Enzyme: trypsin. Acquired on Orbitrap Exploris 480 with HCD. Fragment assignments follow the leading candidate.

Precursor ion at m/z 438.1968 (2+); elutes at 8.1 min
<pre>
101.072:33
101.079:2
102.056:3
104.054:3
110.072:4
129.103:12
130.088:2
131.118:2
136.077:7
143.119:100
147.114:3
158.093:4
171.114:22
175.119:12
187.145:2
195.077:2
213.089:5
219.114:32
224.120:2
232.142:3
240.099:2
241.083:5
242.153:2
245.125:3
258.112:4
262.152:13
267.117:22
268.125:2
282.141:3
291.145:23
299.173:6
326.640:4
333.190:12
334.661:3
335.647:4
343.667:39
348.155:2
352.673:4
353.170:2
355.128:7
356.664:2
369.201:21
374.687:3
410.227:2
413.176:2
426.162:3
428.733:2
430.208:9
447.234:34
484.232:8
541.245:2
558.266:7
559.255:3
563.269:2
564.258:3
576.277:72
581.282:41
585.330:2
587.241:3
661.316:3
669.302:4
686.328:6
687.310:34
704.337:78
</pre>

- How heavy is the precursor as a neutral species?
  874.379 Da, the result of (m/z minus 1.00728) times 2.

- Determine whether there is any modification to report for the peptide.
  Negative.

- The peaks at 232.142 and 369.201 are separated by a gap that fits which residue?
  Peak-to-peak difference 137.059; matches histidine (H), residue mass 137.059.

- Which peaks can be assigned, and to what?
  y5	581.28
y5(2+)	291.15
a2	267.12
y3	369.20
y1	175.12
y4	484.23
imm Y	136.08
imm H	110.07
y1-NH3	158.09
y5-H2O(2+)	282.14
y2	232.14
y5-NH3	564.26
imm M	104.05
y6(2+)	356.66
y6-NH3(2+)	348.16
y5-H2O	563.27

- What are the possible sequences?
  YMPDHGR, 0.99
Probable co-eluting peptide: GLQENASR [z=2] - b2 171.11, y2 262.15, b3 299.17, y3 333.19, y4 447.23, y5 576.28, y6 704.34